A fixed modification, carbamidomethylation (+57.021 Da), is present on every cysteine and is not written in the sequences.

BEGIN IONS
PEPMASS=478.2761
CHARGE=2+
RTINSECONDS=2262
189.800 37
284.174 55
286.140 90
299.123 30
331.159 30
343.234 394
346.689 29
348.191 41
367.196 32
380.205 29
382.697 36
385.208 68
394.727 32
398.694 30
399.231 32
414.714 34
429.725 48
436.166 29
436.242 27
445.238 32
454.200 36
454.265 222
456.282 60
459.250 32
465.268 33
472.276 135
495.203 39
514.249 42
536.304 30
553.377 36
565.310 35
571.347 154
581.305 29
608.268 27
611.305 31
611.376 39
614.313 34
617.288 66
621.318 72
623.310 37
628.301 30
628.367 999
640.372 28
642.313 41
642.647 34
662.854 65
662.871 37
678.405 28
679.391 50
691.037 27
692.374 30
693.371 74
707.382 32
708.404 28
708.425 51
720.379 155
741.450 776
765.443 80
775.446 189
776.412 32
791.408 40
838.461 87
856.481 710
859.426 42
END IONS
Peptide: VDLGVEPVK, high, 99%
Modifications: none | Molecular formula: C43H74N10O14 | Backbone bonds with an ion: 6 of 8 | Neutral mass: 954.538 Da | Order taken from the database: P7-K9
Ions assigned: int DLG (286.140), y3 (343.234), b4-H2O (367.196), b4 (385.208), y4-H2O (454.265), y4 (472.276), y5 (571.347), y6 (628.367), y7 (741.450), y8-H2O (838.461), y8 (856.481)

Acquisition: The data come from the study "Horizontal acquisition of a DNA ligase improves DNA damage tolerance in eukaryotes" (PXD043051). Sample: Adineta vaga. Sample conditions: material: whole animal soluble protein extract. enzyme=trypsin. Note that the instrument was timsTOF Pro.